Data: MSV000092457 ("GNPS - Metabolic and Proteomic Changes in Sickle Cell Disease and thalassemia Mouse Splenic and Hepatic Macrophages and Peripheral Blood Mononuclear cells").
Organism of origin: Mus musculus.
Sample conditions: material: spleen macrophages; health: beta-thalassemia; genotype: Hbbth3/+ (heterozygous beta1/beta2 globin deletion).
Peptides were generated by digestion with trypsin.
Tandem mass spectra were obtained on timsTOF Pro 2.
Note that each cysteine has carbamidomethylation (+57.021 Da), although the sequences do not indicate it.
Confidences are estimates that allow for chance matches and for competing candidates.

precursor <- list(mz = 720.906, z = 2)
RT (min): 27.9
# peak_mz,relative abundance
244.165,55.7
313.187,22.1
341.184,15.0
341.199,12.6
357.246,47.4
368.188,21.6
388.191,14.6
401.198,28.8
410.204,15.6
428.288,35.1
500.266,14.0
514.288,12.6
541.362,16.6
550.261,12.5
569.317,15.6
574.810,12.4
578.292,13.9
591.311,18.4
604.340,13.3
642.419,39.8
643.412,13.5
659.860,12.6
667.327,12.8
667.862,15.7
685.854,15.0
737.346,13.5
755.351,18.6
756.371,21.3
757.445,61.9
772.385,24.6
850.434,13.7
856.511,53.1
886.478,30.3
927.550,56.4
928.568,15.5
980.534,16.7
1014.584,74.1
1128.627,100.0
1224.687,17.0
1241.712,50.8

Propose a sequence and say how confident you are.
AQLNSAVDTIALPK
Estimated probability: 99%
Runners-up: none close

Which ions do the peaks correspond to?
y2 244.17, b3 313.19, y3 357.25, b4-NH3 410.20, y4 428.29, y6 642.42, y7 757.45, y8 856.51, y9 927.55, y10 1014.58, y11 1128.63, y12-NH3 1224.69, y12 1241.71